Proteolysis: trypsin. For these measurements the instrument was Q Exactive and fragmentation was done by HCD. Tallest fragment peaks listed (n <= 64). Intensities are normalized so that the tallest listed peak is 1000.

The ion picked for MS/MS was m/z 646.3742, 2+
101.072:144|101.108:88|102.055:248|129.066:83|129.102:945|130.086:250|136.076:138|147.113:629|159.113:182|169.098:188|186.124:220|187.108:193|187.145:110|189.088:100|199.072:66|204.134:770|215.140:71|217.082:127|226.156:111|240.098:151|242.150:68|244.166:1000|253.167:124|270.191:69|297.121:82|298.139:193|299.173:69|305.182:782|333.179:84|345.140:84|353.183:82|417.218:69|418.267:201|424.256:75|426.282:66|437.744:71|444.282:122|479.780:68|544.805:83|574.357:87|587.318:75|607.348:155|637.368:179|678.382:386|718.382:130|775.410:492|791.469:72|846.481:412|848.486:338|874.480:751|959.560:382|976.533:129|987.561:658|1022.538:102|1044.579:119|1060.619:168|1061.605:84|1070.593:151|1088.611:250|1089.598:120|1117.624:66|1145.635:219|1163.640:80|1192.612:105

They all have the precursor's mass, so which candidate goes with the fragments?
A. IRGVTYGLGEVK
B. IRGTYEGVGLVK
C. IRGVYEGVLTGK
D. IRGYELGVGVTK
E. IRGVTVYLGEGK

Which one? C, IRGVYEGVLTGK.

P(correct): 0.99
Marked peaks: y(1) (147.113) | y(2) (204.134) | y(3) (305.182) | y(4) (418.267) | y(6) (574.357) | b(2) (270.191) | b(4) (426.282) | b(6) (718.382) | b(7) (775.410) | b(8) (874.480) | b(8)^2 (437.744) | b(9) (987.561) | b(10) (1088.611) | b(10)^2 (544.805) | b(11) (1145.635) | y(1)-H2O (129.102) | y(1)-NH3 (130.086) | y(2)-H2O (186.124) | y(2)-NH3 (187.108) | b(2)-NH3 (253.167) | b(10)-H2O (1070.593) | a(8) (846.481) | a(10) (1060.619) | parent-H2O^2 (637.368) | internal-LT-CO (187.145) | internal-LT (215.140) | immonium K (101.108) | immonium E (102.055) | immonium Y (136.076)
Likely co-fragmented peptide: VSEQGIAYTVPK, charge 2, m/z 646.35; its peaks: y(2) (244.166) | y(4) (444.282) | y(5) (607.348) | y(6) (678.382) | y(7) (791.469) | y(8) (848.486)